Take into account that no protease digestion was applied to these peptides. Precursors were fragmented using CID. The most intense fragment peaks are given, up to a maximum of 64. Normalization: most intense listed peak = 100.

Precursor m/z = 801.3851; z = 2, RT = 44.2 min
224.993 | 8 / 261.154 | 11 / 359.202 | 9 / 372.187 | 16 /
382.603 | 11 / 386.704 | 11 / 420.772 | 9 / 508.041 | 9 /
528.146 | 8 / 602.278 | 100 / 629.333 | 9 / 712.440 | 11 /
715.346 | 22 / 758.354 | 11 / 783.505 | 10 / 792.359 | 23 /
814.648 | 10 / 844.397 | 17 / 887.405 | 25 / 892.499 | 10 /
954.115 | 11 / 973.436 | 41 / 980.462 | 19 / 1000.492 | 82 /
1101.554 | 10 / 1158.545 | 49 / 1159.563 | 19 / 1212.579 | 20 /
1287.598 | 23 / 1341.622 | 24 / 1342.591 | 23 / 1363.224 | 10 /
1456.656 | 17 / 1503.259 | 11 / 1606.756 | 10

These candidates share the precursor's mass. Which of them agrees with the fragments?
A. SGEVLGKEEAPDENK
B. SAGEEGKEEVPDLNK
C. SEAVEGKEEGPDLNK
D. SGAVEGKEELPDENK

Answer: D (SGAVEGKEELPDENK).

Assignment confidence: 0.99
Explained peaks:
261.154 → y2
602.278 → y5
715.346 → y6
844.397 → y7
973.436 → y8
1101.554 → y9
1158.545 → y10
1287.598 → y11
629.333 → b7
758.354 → b8
887.405 → b9
1000.492 → b10
1212.579 → b12
1341.622 → b13
372.187 → y3-H2O